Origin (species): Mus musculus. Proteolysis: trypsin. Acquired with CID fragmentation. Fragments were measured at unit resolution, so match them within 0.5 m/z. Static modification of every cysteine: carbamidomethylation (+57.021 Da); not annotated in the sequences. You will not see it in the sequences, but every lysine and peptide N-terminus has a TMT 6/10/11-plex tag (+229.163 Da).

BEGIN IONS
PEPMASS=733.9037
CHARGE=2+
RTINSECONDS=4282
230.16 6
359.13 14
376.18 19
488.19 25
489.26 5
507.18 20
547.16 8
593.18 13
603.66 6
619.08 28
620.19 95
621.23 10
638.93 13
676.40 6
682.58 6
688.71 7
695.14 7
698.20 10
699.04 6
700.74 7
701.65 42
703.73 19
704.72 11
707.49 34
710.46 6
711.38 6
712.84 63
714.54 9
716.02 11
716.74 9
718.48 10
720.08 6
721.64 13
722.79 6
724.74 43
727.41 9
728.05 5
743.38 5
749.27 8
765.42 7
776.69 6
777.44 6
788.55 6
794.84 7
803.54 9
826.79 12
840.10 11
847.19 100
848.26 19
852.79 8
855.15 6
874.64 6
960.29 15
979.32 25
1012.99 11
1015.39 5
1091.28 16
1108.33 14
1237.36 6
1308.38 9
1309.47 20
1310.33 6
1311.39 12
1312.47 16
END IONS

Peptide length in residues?
Residues: 8.

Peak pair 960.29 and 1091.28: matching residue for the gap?
The residue matching the gap of 130.99 is methionine (M), residue mass 131.04.

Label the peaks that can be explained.
376.18 y1+ +K | 507.18 y2+ +M | 620.19 y3+ +I | 979.32 y6+ +MLD | 1108.33 y7+ +E | 488.19 b2+ +EE | 619.08 b3+ +M | 847.19 b5+ +LD | 960.29 b6+ +I | 1091.28 b7+ +M | 359.13 b1+ or y1-NH3+ | 724.74 parent-H2O++ | 489.26 b2+ 13C | 621.23 y3+ 13C

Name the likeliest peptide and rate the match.
EEMLDIMK
Estimated probability: 0.95